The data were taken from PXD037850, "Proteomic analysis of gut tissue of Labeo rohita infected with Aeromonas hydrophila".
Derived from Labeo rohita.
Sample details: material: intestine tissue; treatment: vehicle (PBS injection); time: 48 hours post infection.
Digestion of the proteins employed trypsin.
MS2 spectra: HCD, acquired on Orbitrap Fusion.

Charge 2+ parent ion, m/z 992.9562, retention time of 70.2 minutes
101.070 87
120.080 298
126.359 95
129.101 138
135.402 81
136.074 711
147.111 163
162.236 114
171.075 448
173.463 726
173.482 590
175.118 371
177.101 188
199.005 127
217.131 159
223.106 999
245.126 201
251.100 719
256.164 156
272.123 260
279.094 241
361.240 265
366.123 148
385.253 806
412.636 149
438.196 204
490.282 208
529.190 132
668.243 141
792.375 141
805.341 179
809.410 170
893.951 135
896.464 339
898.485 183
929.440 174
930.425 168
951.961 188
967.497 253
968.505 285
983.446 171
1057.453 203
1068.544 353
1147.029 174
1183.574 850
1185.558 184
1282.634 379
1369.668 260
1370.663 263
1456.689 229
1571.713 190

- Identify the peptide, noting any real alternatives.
  SYYDSSVDTASGYVETIK
P(correct): 99%
Competing matches: none

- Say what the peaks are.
  a2 at 223.106 | y11 at 1183.574 | b2 at 251.100 | Imm-Y at 136.074 | y12 at 1282.634 | y10 at 1068.544 | y8 at 896.464 | y9 M+1 at 968.505 | y3 at 361.240 | y13 M+1 at 1370.663 | y13 at 1369.668 | y9 at 967.497 | internal YD at 279.094 | y14 at 1456.689 | y4 at 490.282 | y15 at 1571.713 | y1 at 147.111 | internal YDS at 366.123 | y1-H2O at 129.101 | b4 at 529.190

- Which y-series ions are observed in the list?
  y1, y3, y4, y8, y9, y10, y11, y12, y13, y14 and y15.

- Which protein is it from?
  Apolipoprotein C-II (ROHU_030832, A0A498LTY2), residues 59 to 76 (not unique: other genes encoding it, 1).